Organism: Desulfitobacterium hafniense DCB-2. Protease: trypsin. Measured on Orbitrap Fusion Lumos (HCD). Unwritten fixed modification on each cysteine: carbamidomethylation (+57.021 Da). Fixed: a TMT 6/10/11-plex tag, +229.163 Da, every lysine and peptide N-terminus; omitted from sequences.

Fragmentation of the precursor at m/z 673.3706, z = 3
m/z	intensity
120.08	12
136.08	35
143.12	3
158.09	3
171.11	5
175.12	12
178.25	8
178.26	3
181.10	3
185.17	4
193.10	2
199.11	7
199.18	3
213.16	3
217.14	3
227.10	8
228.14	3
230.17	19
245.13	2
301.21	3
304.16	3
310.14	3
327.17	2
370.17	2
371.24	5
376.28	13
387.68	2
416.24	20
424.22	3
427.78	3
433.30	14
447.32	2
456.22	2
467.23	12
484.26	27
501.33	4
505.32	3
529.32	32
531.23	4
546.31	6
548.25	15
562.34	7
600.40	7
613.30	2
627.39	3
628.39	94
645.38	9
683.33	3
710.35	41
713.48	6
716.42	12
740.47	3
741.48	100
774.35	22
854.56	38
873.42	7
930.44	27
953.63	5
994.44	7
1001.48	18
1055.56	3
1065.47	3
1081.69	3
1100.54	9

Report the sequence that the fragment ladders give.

Since the precursor at m/z 673.3706 has charge 3+, its neutral mass is 2017.090 Da.

Reading from the C-terminal end, the y series starts at water plus a proton (19.018):
y1 175.12: +156.10 = R
y2 304.16: +129.04 = E
y4 548.25: +244.09 = tentatively M(+15.99) + P, order unknown
y6 774.35: +226.10 = tentatively E + P, order unknown
y8 994.44: +220.09 = tentatively G + Y, order unknown
y9 1065.47: +71.03 = A
Last y ion to MH+: 952.63 = unidentified residues

The b ladder begins at 1.007 (a proton) and is read from the N-terminus:
b1 301.21: +300.20 = A with the terminal +229.16
b2 416.24: +115.03 = D
b3 529.32: +113.08 = L/I
b4 628.39: +99.07 = V
b5 741.48: +113.09 = L/I
b6 854.56: +113.08 = L/I
b7 953.63: +99.07 = V
b 1081.69: +128.06 = tentatively Q, or A + G, order unknown

b 1081.69 plus y 994.44 differs from the neutral mass plus two protons by 57.03 = G
b 1081.69 plus y 774.35 differs from the neutral mass plus two protons by 163.06 = Y

Together the steps give ADLVLLVAGY{226.10}{244.09}ER, with each open stretch written as its mass. Any L could be I.

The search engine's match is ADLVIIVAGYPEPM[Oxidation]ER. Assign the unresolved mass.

The gap of 226.10 is PE, calculated 226.095.
The gap of 244.09 is PM[Oxidation], calculated 244.088.
The whole peptide comes to 2017.076 Da, against 2017.090 measured.

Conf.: firm
Fragment annotation: 741.48 b5; 628.39 b4; 710.35 y6-CH4SO; 854.56 b6; 136.08 imm. Y; 529.32 b3; 484.26 y4-CH4SO; 930.44 y8-CH4SO; 774.35 y6; 416.24 b2; 230.17 intact tag; 1001.48 y9-CH4SO; 548.25 y4; 175.12 y1; 1100.54 y10-CH4SO; 227.10 int PE; 199.11 int PE-CO; 600.40 a4; 873.42 y7-CH4SO; 994.44 y8; 713.48 a5; 953.63 b7; 171.11 int VA; 531.23 y4-NH3; 185.17 int LV-CO; 501.33 a3; 1065.47 y9; 228.14 int VAG; 1081.69 b9; 213.16 int LV; 301.21 b1; 158.09 y1-NH3; 143.12 int VA-CO; 304.16 y2; 387.68 y6^2+; 613.30 y5-CH4SO